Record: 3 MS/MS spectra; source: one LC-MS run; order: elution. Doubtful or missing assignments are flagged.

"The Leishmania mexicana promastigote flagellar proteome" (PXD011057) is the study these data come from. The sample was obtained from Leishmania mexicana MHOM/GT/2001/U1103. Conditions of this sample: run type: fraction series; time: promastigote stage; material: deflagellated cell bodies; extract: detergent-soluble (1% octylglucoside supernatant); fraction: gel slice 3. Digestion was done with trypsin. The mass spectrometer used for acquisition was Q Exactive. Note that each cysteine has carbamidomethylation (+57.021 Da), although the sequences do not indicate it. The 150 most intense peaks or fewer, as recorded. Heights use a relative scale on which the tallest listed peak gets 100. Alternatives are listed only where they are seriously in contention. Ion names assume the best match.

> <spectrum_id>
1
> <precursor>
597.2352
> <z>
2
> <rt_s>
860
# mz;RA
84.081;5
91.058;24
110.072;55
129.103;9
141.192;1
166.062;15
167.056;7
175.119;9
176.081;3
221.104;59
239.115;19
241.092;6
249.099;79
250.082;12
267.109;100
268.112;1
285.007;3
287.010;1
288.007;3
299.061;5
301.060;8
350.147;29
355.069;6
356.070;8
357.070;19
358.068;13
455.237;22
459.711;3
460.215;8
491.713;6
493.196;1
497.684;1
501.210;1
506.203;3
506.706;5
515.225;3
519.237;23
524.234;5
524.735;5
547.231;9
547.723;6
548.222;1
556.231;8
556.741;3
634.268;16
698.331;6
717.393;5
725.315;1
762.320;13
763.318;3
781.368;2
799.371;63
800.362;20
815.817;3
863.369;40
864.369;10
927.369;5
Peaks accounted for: 175.119 y1 +R, 927.369 y8, 267.109 b2 +EH, 519.237 y5-CH4SO, 762.320 y7-CH4SO, 863.369 y8-CH4SO, 249.099 b2-H2O, 350.147 b3-H2O, 239.115 a2, 110.072 imm. H, 268.112 b2 M+1, 763.318 y7-CH4SO M+1, 864.369 y8-CH4SO M+1
Likeliest peptide: EHTQDGGM(ox)M(ox)R
Confidence: low

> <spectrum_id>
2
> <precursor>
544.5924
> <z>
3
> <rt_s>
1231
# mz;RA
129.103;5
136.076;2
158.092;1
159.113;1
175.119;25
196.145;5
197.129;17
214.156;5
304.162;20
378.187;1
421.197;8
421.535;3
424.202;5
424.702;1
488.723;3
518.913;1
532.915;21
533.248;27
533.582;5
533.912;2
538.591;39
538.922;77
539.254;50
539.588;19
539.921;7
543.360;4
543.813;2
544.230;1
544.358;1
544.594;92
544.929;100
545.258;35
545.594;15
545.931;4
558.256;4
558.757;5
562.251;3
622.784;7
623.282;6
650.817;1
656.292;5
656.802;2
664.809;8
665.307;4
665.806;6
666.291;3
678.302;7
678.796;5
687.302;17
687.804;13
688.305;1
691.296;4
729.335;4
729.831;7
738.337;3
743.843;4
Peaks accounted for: 175.119 y1 +R, 304.162 y2 +E, 562.251 y4 +EE, 691.296 y5 +E, 424.202 y6(2+) +R, 488.723 y7(2+) +E, 421.197 y9(3+) +ER, 664.809 b10(2+), 729.335 b11(2+) +E, 158.092 y1-NH3, 558.256 y8-NH3(2+), 622.784 y9-NH3(2+), 687.302 y10-NH3(2+), 743.843 y11-NH3(2+), 656.292 b10-NH3(2+), 214.156 a2, 538.591 precursor-H2O(3+), 538.922 precursor-NH3(3+), 544.594 precursor(3+), 421.535 y9(3+) M+1, 424.702 y6(2+) M+1, 539.254 precursor-NH3(3+) M+1, 539.588 precursor-NH3(3+) M+2, 539.921 precursor-NH3(3+) M+3, 544.929 precursor(3+) M+1, 545.258 precursor(3+) M+2, 545.594 precursor(3+) M+3, 558.757 y8-NH3(2+) M+1, 623.282 y9-NH3(2+) M+1, 665.307 b10(2+) M+1, 687.804 y10-NH3(2+) M+1, 688.305 y10-NH3(2+) M+2
Likeliest peptide: QLEEREREEEER
Confidence: very high

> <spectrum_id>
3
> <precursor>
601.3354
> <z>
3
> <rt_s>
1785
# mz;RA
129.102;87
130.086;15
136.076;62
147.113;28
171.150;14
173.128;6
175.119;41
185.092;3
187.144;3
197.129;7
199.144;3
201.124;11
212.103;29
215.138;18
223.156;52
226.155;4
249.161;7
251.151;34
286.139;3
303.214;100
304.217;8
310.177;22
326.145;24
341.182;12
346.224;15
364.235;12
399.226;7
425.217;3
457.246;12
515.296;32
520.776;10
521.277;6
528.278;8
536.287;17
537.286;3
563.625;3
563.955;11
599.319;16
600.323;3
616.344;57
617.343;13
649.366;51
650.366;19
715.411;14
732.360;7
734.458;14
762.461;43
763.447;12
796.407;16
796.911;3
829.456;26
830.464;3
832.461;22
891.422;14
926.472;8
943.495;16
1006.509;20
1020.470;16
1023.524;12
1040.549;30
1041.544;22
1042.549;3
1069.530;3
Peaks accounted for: 175.119 y1 +R, 303.214 y2 +K, 515.296 y4 +PD, 616.344 y5 +T, 715.411 y6 +V, 829.456 y7 +N, 943.495 y8 +N, 1040.549 y9 +P, 520.776 y9(2+), 251.151 b2 +HI, 364.235 b3 +L, 649.366 b6 +IDG, 762.461 b7 +L, 599.319 y5-NH3, 926.472 y8-NH3, 1023.524 y9-NH3, 346.224 b3-H2O, 223.156 a2, 734.458 a7, 173.128 internal VT-CO, 201.124 internal VT, 212.103 internal PN, 286.139 internal IDG, 326.145 internal PNN, 399.226 internal LIDG, 425.217 internal PNNV, 304.217 y2 M+1, 521.277 y9(2+) M+1, 600.323 y5-NH3 M+1, 617.343 y5 M+1, 650.366 b6 M+1, 830.464 y7 M+1, 1041.544 y9 M+1, 1042.549 y9 M+2
Likeliest peptide: HILIDGLPNNVTPDKR
Confidence: very high
Apparently also in the isolation window: DPKDVTKEEYAAFYK, 3+, precursor 601.97. Ions: 147.113 y1, 310.177 y2, 341.182 b3, 457.246 y3, 528.278 y4, 891.422 y7, 1020.470 y8